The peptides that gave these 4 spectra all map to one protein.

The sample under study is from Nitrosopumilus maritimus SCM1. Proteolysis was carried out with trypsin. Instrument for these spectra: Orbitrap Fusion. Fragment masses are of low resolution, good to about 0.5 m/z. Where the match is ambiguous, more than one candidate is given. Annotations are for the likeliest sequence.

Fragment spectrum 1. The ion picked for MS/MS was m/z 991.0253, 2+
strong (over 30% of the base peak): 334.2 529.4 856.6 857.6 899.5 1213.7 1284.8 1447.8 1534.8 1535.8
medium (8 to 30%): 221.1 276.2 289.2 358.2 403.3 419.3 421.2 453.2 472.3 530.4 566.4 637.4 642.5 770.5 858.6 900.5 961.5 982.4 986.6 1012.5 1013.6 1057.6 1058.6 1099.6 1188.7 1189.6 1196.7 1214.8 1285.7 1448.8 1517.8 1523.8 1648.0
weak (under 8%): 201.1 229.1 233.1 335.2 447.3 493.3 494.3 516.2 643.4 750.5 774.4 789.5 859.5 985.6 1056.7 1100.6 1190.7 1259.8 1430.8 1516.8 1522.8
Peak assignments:
mz,ion
276.2,y2
472.3,y4
529.4,y5
642.5,y6
770.5,y7
899.5,y8
1012.5,y9
1099.6,y10
1213.7,y11
1284.8,y12
1447.8,y13
1534.8,y14
1648.0,y15
221.1,b2
334.2,b3
447.3,b4
358.2,y3-NH3
1196.7,y11-NH3
1430.8,y13-NH3
1516.8,y14-H2O
1517.8,y14-NH3
516.2,b5-H2O
750.5,b7-H2O
419.3,a4
530.4,y5 isotope
643.4,y6 isotope
900.5,y8 isotope
1013.6,y9 isotope
1100.6,y10 isotope
1214.8,y11 isotope
1285.7,y12 isotope
1448.8,y13 isotope
1535.8,y14 isotope
Best hit: YGLISYANSIEQIGPVTR, firm, 99%

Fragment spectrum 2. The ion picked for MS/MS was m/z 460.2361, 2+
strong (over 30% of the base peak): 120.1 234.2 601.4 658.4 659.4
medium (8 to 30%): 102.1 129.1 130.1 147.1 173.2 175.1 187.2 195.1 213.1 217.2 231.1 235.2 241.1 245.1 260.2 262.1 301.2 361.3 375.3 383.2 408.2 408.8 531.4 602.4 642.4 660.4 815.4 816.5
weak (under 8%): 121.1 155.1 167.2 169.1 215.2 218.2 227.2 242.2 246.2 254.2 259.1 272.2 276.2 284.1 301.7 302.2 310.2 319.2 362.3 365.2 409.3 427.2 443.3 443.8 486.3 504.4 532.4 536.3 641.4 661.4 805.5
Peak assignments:
mz,ion
175.1,y1
276.2,y2
375.3,y3
504.4,y4
601.4,y5
658.4,y6
805.5,y7
262.1,b2
319.2,b3
259.1,y2-NH3
486.3,y4-H2O
641.4,y6-NH3
245.1,b2-NH3
234.2,a2
301.2,b3-H2O or y5^2
120.1,Imm-F
602.4,y5 isotope
659.4,y6 isotope
Best hit: NFGPEVTR, firm, 99%

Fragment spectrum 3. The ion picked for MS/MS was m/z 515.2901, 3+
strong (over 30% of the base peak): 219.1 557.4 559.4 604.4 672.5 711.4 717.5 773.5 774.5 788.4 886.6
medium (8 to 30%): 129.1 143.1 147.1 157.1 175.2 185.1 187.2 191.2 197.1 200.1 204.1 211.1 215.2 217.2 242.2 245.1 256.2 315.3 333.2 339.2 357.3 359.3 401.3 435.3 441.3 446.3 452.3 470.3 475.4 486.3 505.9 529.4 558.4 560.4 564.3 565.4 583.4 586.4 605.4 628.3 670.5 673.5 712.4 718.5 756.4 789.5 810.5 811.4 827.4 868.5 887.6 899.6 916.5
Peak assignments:
mz,ion
147.1,y1
475.4,y4
604.4,y5
717.5,y6
359.3,y6^2
788.4,y7
916.5,y8
245.1,b2
486.3,b4
557.4,b5
628.3,b6
756.4,b7
827.4,b8
129.1,y1-H2O
586.4,y5-H2O
899.6,y8-NH3
217.2,a2
558.4,b5 isotope
605.4,y5 isotope
718.5,y6 isotope
789.5,y7 isotope
Best hit: MLLQAAQALEQTVK, firm, 99%

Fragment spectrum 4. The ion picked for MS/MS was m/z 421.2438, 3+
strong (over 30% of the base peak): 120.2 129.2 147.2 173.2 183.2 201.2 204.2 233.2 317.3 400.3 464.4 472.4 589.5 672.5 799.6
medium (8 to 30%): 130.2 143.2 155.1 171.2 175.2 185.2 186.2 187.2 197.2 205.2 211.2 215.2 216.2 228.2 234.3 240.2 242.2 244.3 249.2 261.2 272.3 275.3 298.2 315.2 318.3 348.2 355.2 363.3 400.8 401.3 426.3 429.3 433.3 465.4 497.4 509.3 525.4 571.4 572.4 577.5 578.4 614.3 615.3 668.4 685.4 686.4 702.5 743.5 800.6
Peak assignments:
mz,ion
147.2,y1
204.2,y2
317.3,y3
464.4,y4
577.5,y5
242.2,b2
614.3,b5
685.4,b6
129.2,y1-H2O
186.2,y2-H2O or b3^2
120.2,Imm-F
465.4,y4 isotope
686.4,b6 isotope
Best hit: LKEQDAIFIGK, firm, 99%

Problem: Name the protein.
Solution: Glutamyl-tRNA(Gln) amidotransferase subunit A (gatA, A9A1D0).

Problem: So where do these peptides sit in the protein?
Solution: LKEQDAIFIGK (109-119), YGLISYANSIEQIGPVTR (199-216), NFGPEVTR (348-355), MLLQAAQALEQTVK (462-475).

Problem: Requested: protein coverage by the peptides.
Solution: Sequence coverage: 51/481 residues, 11%.